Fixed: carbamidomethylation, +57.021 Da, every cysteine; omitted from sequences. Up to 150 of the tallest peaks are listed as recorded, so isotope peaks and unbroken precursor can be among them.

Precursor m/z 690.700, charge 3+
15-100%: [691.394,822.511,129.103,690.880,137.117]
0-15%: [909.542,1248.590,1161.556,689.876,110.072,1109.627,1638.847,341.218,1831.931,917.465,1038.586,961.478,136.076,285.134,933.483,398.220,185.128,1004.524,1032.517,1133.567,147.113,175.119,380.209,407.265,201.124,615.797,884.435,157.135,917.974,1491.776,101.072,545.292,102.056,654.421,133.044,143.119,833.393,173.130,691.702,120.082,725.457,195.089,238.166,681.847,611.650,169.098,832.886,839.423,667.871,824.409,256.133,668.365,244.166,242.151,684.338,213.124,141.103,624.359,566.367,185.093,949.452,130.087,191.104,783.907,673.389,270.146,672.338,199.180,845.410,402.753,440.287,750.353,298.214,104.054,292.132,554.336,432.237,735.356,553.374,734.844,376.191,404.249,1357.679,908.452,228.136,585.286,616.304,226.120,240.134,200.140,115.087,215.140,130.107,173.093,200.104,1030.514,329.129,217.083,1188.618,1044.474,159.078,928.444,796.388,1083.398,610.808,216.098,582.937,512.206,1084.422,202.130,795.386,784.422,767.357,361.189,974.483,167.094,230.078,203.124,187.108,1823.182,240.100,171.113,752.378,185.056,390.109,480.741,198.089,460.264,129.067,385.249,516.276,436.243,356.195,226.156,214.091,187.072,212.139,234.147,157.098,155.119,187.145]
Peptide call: TK[+8.0142]GHFSTGHAESPATIVVGR[+10.0083] [99%]
PTMs: a heavy SILAC label on K2 and a heavy SILAC label on R20
Monoisotopic mass: 2069.0773 Da
Share of listed intensity explained: 44%
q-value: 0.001
Species: Gallus gallus
Observed mass: 2069.078 Da
Residues whose order the peaks leave open: T1-K2, G3-H4, S6-G8
Annotated peaks: 185.128: y1; 242.151: y2; 341.218: y3; 171.113: y3++; 440.287: y4; 553.374: y5; 654.421: y6; 725.457: y7; 822.511: y8; 909.542: y9; 1038.586: y10; 1109.627: y11; 1491.776: y15; 1638.847: y16; 611.650: y18+++; 238.166: b2; 824.409: b8; 961.478: b9; 1032.517: b10; 1161.556: b11; 1248.590: b12; 402.753: y8-H2O++; 908.452: y18-NH3++; 615.797: b12-H2O++; 750.353: b15-H2O++; 933.483: a9; 1004.524: a10; 1133.567: a11; 129.103: internal-VG-CO; 141.103: internal-PA-CO; 157.098: internal-VG; 159.078: internal-TG; 167.094: internal-GH-CO; 169.098: internal-PA; 173.093: internal-AT; 185.093: internal-SP; 187.145: internal-TI-CO; 195.089: internal-GH; 215.140: internal-TI; 217.083: internal-ES; 256.133: internal-SPA; 270.146: internal-PAT; 285.134: internal-HF; 385.249: internal-ATIV; 102.056: Imm-E; 110.072: Imm-H; 120.082: Imm-F; 130.107: internal-VG-CO M+1

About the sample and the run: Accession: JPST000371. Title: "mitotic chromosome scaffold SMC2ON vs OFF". Sample from Gallus gallus. Sample details: material: mitotic chromosome scaffold; silac mix: SMC2 on versus SMC2 off. Enzymatic digestion was performed using trypsin. Recorded on LTQ Orbitrap Velos.